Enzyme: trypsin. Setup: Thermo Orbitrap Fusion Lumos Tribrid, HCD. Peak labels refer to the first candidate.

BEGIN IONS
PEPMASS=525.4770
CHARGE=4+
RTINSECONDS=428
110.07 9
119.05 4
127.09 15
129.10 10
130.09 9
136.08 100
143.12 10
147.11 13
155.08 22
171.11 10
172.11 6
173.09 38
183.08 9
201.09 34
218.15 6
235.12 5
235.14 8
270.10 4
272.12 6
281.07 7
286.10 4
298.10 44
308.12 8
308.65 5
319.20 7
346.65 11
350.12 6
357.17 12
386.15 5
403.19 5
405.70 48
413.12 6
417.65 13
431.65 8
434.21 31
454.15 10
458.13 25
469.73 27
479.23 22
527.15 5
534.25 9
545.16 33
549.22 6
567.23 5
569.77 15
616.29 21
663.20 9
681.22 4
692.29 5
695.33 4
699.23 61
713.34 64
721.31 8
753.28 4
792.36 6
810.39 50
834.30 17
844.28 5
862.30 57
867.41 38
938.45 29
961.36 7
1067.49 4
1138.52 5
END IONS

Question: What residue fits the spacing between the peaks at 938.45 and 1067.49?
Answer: Subtraction gives 129.04, which matches the residue mass of glutamate (E) (129.04).

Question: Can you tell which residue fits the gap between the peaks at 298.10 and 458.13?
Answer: Between the peaks lies a gap of 160.03, matching cysteine (C) with carbamidomethylation, for which the residue mass is 160.03.

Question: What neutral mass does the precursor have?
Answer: Neutral mass = 4 × (m/z − 1.00728) = 2097.879 Da.

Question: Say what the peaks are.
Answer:
147.11	y1
218.15	y2
319.20	y3
479.23	y4
616.29	y5
308.65	y5++
713.34	y6
357.17	y6++
810.39	y7
405.70	y7++
867.41	y8
434.21	y8++
938.45	y9
469.73	y9++
1067.49	y10
534.25	y10++
1138.52	y11
569.77	y11++
298.10	b2
458.13	b3
545.16	b4
699.23	b6
350.12	b6++
862.30	b7
431.65	b7++
961.36	b8
129.10	y1-H2O
130.09	y1-NH3
695.33	y6-H2O
527.15	b4-H2O
681.22	b6-H2O
844.28	b7-H2O
270.10	a2
834.30	a7
127.09	int(PG-CO)
143.12	int(VA-CO)
155.08	int(PG)
171.11	int(VA)
173.09	int(TA)
183.08	int(AE-H2O)
201.09	int(AE)
235.12	int(PH)
272.12	int(AEA)
567.23	int(PHC(+57.02)TA)
110.07	imm(H)
136.08	imm(Y)

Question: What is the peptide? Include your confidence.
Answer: C(+57.02)HC(+57.02)SPGYVAEAGPPHC(+57.02)TAK
Confidence: 99%
Alternative assignments: none

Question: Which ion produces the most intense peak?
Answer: The ion imm(Y) accounts for m/z 136.08: the immonium ion of tyrosine.